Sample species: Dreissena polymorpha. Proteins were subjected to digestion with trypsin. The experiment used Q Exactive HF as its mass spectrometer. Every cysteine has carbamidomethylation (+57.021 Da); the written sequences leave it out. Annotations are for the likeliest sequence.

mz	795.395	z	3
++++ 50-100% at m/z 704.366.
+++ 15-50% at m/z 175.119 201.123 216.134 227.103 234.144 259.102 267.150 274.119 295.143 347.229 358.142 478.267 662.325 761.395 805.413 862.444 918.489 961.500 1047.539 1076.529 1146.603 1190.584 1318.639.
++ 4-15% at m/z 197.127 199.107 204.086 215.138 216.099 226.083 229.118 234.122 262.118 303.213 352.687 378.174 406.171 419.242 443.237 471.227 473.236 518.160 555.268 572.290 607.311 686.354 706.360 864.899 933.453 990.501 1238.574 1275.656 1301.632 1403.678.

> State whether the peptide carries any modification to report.
No.

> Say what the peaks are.
mz,ion
234.14,y2 +SK
347.23,y3 +I
478.27,y4 +M
607.31,y5 +E
704.37,y6 +P
352.69,y6^2
805.41,y7 +T
918.49,y8 +L
1047.54,y9 +E
1146.60,y10 +V
1275.66,y11 +E
259.10,b3 +GSN
406.17,b4 +F
555.27,b11^2
1238.57,b12 +E
216.13,y2-18
686.35,y6-18
378.17,a4
197.13,LT-18 internal
199.11,TP internal
201.12,IS internal
215.14,LT internal
227.10,PE internal
229.12,EV internal
234.12,NF-28 internal
262.12,NF internal
358.14,PEM internal
471.23,PEMI internal
473.24,SKQE internal

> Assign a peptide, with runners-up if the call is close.
- GSNFSSSVSKQEVELTPEMISK (99%)

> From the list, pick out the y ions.
y2, y3, y4, y5, y6, y7, y8, y9, y10 and y11.

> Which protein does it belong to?
phenylalanine--tRNA ligase (DPMN_177105, A0A9D4IIQ1), residues 10 to 31.